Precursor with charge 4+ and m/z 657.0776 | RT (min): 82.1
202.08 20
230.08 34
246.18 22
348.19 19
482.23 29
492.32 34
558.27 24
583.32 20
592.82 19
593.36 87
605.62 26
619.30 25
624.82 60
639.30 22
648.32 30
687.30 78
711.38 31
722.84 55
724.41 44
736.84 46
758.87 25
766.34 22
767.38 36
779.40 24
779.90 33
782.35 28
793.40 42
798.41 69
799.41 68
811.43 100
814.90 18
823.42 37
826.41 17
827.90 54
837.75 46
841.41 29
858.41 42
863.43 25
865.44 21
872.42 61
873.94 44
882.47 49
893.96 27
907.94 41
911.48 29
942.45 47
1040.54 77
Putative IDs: no peptide assigned
Precursor neutral mass: 2624.281 Da

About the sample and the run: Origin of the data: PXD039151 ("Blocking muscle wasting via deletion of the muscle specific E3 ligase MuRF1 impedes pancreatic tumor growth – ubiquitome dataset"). Species: Mus musculus. Sample conditions: material: tibialis anterior muscle (pooled); extract: diGly (K-ε-GG) ubiquitin remnant peptide enrichment. Peptides were generated by digestion with trypsin. Acquisition: HCD on Orbitrap Fusion Lumos.